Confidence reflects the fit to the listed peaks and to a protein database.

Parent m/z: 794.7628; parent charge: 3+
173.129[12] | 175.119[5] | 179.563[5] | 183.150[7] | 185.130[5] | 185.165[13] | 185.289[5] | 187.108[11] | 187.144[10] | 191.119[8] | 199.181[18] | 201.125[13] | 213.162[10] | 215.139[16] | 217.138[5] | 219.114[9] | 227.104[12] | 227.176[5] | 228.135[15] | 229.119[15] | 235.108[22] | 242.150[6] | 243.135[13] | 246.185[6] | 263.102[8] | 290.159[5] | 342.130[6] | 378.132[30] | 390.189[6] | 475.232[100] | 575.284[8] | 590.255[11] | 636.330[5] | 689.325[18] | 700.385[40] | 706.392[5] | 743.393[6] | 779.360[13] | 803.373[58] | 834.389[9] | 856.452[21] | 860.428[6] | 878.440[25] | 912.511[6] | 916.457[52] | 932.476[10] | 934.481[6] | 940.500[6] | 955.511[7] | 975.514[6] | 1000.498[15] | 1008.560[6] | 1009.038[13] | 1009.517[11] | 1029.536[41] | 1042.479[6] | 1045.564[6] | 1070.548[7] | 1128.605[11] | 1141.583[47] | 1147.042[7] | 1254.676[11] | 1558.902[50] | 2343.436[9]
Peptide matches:
1) FALNEPALVEGLVLINVDPC(cam)AK | secure
Precursor mass error: +0.0 ppm
Intensity explained: 51%
Backbone bonds with an ion: 12 of 21
Protein match: Protein NDRG3b isoform X1 (ndrg3b, A0AC58IJ21)
Position in protein: 147-168
Protein's organism: Danio rerio
Assigned peaks:
173.129[12] unassigned | 175.119[5] unassigned | 179.563[5] unassigned | 183.150[7] unassigned | 185.130[5] int. AL | 185.165[13] unassigned | 185.289[5] unassigned | 187.108[11] unassigned | 187.144[10] unassigned | 191.119[8] a2 | 199.181[18] int. LI-28 | 201.125[13] y2-17 | 213.162[10] unassigned | 215.139[16] unassigned | 217.138[5] unassigned | 219.114[9] b2 | 227.104[12] int. EP | 227.176[5] int. LI | 228.135[15] int. LN | 229.119[15] int. VE | 235.108[22] unassigned | 242.150[6] unassigned | 243.135[13] unassigned | 246.185[6] unassigned | 263.102[8] unassigned | 290.159[5] unassigned | 342.130[6] unassigned | 378.132[30] unassigned | 390.189[6] unassigned | 475.232[100] y4 | 575.284[8] b5 | 590.255[11] y5 | 636.330[5] unassigned | 689.325[18] y6 | 700.385[40] unassigned | 706.392[5] unassigned | 743.393[6] unassigned | 779.360[13] unassigned | 803.373[58] y7 | 834.389[9] unassigned | 856.452[21] b8 | 860.428[6] unassigned | 878.440[25] unassigned | 912.511[6] unassigned | 916.457[52] y8 | 932.476[10] unassigned | 934.481[6] unassigned | 940.500[6] unassigned | 955.511[7] b9 | 975.514[6] unassigned | 1000.498[15] unassigned | 1008.560[6] unassigned | 1009.038[13] unassigned | 1009.517[11] unassigned | 1029.536[41] y9 | 1042.479[6] unassigned | 1045.564[6] unassigned | 1070.548[7] unassigned | 1128.605[11] y10 | 1141.583[47] b11 | 1147.042[7] unassigned | 1254.676[11] b12 | 1558.902[50] unassigned | 2343.436[9] unassigned

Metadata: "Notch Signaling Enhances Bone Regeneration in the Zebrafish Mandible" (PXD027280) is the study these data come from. This sample is of Danio rerio origin. Experimental condition: material: regenerating mandible tissue. Digestion: trypsin. Note that the instrument was Q Exactive HF. Peaks come from MaxQuant's processed lists, in which most multiply charged fragments are given as 1+.